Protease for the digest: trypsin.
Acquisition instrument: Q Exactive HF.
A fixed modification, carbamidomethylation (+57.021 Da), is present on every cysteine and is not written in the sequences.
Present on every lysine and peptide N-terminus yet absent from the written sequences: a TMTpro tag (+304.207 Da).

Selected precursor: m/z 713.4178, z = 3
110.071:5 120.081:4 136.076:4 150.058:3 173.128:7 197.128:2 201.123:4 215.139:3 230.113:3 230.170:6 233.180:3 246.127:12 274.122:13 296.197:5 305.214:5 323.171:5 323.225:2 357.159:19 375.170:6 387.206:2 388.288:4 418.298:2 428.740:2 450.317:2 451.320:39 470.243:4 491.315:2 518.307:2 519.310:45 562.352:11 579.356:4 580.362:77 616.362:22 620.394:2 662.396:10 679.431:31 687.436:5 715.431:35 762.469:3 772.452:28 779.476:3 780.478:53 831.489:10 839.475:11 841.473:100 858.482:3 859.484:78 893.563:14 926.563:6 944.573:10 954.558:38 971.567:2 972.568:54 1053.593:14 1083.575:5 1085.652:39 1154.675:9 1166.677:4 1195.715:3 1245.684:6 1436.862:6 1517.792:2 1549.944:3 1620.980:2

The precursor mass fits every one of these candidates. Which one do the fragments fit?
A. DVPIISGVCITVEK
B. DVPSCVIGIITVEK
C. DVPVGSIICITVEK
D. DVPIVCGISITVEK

Choice C (DVPVGSIICITVEK).

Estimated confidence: confident
Peak labels:
841.473 b6-H2O+
859.484 b6+
580.362 y2+
972.568 b7+
780.478 y4+
519.310 b2+
1085.652 b8+
451.320 y1+
954.558 b7-H2O+
715.431 b4+
679.431 y3+
772.452 b5+
616.362 b3+
357.159 int(CIT-H2O)
1053.593 y6+
893.563 y5+
274.122 int(IC)
246.127 int(IC-CO)
562.352 y2-H2O+
944.573 a7+
831.489 a6+
173.128 int(SI-CO)
1245.684 b9+
375.170 int(CIT)
296.197 int(VPV)
305.214 intact tag
687.436 a4+
201.123 int(SI)
1166.677 y7+
762.469 y4-H2O+
215.139 int(IT)
491.315 a2+
387.206 int(IIC)
197.128 int(VP)